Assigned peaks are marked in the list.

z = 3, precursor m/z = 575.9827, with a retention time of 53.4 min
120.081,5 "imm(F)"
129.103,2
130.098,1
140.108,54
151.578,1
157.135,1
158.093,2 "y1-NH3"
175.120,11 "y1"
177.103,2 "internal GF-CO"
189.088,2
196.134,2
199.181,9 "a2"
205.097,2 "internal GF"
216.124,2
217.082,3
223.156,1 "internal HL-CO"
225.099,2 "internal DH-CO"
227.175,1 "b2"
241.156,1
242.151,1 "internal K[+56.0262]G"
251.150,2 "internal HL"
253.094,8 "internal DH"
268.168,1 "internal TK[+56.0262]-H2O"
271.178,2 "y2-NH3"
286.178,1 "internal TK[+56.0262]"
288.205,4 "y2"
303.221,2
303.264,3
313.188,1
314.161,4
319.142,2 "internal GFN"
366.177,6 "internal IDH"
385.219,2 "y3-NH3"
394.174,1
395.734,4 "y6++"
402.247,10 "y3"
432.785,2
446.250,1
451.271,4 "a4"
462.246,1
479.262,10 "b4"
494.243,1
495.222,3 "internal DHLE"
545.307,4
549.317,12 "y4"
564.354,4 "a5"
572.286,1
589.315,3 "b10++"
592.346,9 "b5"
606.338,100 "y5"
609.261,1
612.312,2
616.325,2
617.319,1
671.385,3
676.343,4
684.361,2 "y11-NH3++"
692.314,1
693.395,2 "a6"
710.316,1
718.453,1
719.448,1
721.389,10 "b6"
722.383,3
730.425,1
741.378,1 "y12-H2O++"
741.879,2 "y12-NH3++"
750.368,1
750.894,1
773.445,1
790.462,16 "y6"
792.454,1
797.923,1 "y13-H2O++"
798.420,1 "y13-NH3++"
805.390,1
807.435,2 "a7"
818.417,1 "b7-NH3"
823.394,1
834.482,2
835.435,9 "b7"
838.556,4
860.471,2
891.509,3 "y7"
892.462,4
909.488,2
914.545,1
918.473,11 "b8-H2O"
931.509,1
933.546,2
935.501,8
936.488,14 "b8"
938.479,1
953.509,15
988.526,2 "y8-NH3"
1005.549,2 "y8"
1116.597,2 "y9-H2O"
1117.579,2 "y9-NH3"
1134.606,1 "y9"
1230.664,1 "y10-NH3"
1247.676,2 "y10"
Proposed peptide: LIDHLENTK[+56.0262]GFNLR (90%)
Mods: propionylation on K9
Theoretical neutral mass: 1724.9210 Da
Intensity explained: 66%
Cleavages seen: 11 of 13
Protein: Probable ATP-dependent RNA helicase DDX47 (DDX47, Q9H0S4)
Residues: 153-166
Measured neutral mass: 1724.926 Da
Residues whose order the peaks leave open: D3-H4

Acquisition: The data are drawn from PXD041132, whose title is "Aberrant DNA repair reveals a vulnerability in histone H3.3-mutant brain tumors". Species: Homo sapiens. The study asks how pediatric glioma histone H3.3 mutations (K27M, G34R, G34V) affect histone modifications alongside aberrant DNA repair. U2OS cells expressing SNAP-tagged wild-type or mutant H3.3 were extracted, and histone bands were profiled for post-translational modifications by label-free LC-MS/MS, with solvent blanks included. Recorded for this sample: strain: U2OS; material: cells (histone gel bands from total extract). Protein digestion was performed with trypsin. Instrument = Q Exactive HF; fragmentation = HCD.